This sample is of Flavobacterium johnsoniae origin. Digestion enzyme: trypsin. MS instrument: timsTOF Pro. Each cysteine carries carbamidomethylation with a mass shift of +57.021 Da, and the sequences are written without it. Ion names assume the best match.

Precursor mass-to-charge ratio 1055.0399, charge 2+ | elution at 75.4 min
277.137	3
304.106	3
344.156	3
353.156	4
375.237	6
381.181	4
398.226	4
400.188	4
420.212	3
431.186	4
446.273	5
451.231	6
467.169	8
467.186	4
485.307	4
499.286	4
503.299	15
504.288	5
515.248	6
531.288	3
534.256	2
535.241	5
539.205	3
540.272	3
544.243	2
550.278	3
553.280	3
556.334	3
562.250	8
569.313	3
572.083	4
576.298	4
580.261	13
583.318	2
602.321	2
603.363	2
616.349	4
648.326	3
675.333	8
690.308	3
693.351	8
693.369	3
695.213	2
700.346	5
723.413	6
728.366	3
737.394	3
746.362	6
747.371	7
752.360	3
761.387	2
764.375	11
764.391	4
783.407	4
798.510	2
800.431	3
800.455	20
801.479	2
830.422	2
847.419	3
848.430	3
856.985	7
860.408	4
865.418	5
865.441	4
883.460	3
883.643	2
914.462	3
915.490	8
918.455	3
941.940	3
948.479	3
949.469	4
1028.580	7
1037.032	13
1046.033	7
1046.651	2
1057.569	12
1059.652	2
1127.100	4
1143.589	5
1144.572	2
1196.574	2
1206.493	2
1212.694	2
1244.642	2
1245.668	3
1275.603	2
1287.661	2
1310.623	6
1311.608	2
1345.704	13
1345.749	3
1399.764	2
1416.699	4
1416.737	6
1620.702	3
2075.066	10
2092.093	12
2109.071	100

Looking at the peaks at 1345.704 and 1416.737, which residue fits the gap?
The separation is 71.033, consistent with alanine (A) at residue mass 71.037.

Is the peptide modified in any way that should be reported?
No, none.

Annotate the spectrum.
375.237 is y3 +LSR | 446.273 is y4 +A | 503.299 is y5 +G | 800.455 is y8 +PTV | 915.490 is y9 +D | 1028.580 is y10 +L | 1143.589 is y11 +D | 1244.642 is y12 +T | 1345.704 is y13 +T | 1416.737 is y14 +A | 467.169 is b4 | 580.261 is b5 +L | 693.351 is b6 +L | 764.375 is b7 +A | 865.441 is b8 +T | 700.346 is y14-NH3^2+ | 562.250 is b5-H2O | 675.333 is b6-H2O | 746.362 is b7-H2O | 847.419 is b8-H2O | 948.479 is b9-H2O | 1046.033 is precursor-H2O^2+ | 2109.071 is precursor | 848.430 is b8-H2O isotope

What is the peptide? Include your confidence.
YSTDLLATTDLDPTVGALSR 99%